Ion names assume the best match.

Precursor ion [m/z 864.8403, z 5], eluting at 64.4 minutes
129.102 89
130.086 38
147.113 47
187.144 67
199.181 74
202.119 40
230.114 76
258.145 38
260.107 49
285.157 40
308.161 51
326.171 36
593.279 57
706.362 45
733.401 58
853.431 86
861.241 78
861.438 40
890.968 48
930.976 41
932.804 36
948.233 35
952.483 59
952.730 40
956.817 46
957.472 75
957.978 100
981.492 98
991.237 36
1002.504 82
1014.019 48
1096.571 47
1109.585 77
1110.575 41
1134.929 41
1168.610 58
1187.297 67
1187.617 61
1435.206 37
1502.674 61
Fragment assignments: 147.113 = y1, 593.279 = y5, 706.362 = y6, 853.431 = y7, 981.492 = y8, 1109.585 = y9, 733.401 = y13++, 957.472 = y17++, 1014.019 = y18++, 932.804 = y25+++, 1096.571 = y30+++, 230.114 = b2, 129.102 = y1-H2O, 130.086 = y1-NH3, 258.145 = y2-H2O, 326.171 = b3-NH3, 952.483 = b19-H2O++, 202.119 = a2, 861.241 = p-NH3^5, 285.157 = internal IGN, 861.438 = p-NH3^5 13C, 957.978 = y17++ 13C
Call: QTIGNSC[Carbamidomethyl]GTIGLIHAVANNQDKLGFEDGSVLKQFLSETEK via the M+1 peak
How sure: 90%
Alternatives: -
Formula: C186H300N52O64S; Theoretical neutral mass: 4318.1540 Da; Bonds covered: 12 of 39; Species: Homo sapiens; Order not fixed by the main ion series: Q1-T2, I3-I10, G11-A15, V16-K22, G24-D27, G28-L31, S36-E39

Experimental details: Sample: Homo sapiens. Recorded for this sample: clinical group: histologically normal; time: fetal; material: testis; extract: basic reversed-phase peptide fractionation; method: basic reversed-phase fractionation, LTQ Orbitrap Elite; fraction: 01. The proteins underwent trypsin digestion. Fragmentation | HCD.